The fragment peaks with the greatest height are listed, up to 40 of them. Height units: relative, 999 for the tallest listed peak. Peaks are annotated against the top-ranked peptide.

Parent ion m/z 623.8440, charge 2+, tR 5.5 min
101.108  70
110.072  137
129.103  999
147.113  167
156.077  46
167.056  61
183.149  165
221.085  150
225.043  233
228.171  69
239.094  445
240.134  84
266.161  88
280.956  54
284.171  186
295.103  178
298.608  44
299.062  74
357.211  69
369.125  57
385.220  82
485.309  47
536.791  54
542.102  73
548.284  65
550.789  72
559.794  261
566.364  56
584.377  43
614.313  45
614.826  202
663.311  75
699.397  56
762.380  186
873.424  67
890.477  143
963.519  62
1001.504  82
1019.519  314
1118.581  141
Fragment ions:
147.113,y1 +K
284.171,y2 +H
385.220,y3 +T
548.284,y4 +Y
663.311,y5 +D
762.380,y6 +V
890.477,y7 +K
1019.519,y8 +E
1118.581,y9 +V
559.794,y9^2+
228.171,b2 +KV
357.211,b3 +E
485.309,b4 +K
584.377,b5 +V
699.397,b6 +D
963.519,b8 +YT
550.789,b9^2+ +H
129.103,y1-18
266.161,y2-18
1001.504,y8-18
566.364,b5-18
101.108,a1
110.072,imm(H)
Best match: KVEKVDYTHK
Match confidence: near certain
Cleavages seen: 9 of 9; Protein: Elongation factor G (fusA, Q0RRS4); Location: 492-501; Order not fixed by the main ion series: none

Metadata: The sample was taken from Frankia alni ACN14a. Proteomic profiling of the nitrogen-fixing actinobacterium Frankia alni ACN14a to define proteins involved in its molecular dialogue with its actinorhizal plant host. Sample conditions: strain: ACN14a. Digestion: trypsin. Recorded on Q Exactive.